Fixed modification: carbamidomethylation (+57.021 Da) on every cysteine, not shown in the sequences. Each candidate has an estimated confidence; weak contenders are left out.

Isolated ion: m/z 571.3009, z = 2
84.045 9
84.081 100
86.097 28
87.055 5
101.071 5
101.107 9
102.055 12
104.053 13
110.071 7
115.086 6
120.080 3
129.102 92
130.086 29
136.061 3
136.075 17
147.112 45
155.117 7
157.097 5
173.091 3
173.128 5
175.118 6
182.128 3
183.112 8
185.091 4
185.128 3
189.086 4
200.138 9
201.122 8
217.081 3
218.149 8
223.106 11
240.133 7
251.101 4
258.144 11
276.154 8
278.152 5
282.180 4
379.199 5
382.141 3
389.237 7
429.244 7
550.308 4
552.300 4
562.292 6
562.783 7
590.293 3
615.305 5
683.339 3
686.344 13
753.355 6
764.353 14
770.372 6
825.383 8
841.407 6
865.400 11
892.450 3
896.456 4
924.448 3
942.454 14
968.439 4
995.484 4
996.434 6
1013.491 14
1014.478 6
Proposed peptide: KATASMYLEK
Confidence: confident, 99%
PTMs: none | Molecular formula: C50H84N12O16S | Calculated mass: 1140.5849 Da
Explained peaks:
84.045 9 E-H2O immonium
84.081 100 K-NH3 immonium
86.097 28 L/I immonium
87.055 5 n/a
101.071 5 n/a
101.107 9 a1
102.055 12 E immonium
104.053 13 M immonium
110.071 7 n/a
115.086 6 n/a
120.080 3 n/a
129.102 92 y1-H2O
130.086 29 y1-NH3
136.061 3 n/a
136.075 17 Y immonium
147.112 45 y1
155.117 7 n/a
157.097 5 n/a
173.091 3 n/a
173.128 5 n/a
175.118 6 n/a
182.128 3 b2-H2O
183.112 8 b2-NH3
185.091 4 n/a
185.128 3 n/a
189.086 4 n/a
200.138 9 b2
201.122 8 n/a
217.081 3 n/a
218.149 8 n/a
223.106 11 n/a
240.133 7 n/a
251.101 4 n/a
258.144 11 y2-H2O
276.154 8 y2
278.152 5 n/a
282.180 4 n/a
379.199 5 n/a
382.141 3 SMY internal
389.237 7 y3
429.244 7 n/a
550.308 4 n/a
552.300 4 y4
562.292 6 precursor-H2O++
562.783 7 precursor-NH3++
590.293 3 b6
615.305 5 n/a
683.339 3 y5
686.344 13 n/a
753.355 6 b7
764.353 14 n/a
770.372 6 y6
825.383 8 n/a
841.407 6 y7
865.400 11 n/a
892.450 3 n/a
896.456 4 n/a
924.448 3 y8-H2O
942.454 14 y8
968.439 4 n/a
995.484 4 b9
996.434 6 n/a
1013.491 14 y9
1014.478 6 n/a

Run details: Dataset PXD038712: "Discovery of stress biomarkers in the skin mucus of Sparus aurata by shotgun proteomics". The sample analysed here came from Sparus aurata. Sample details: material: skin mucus; treatment: hypoxia. Digest: trypsin. Acquired on Q Exactive.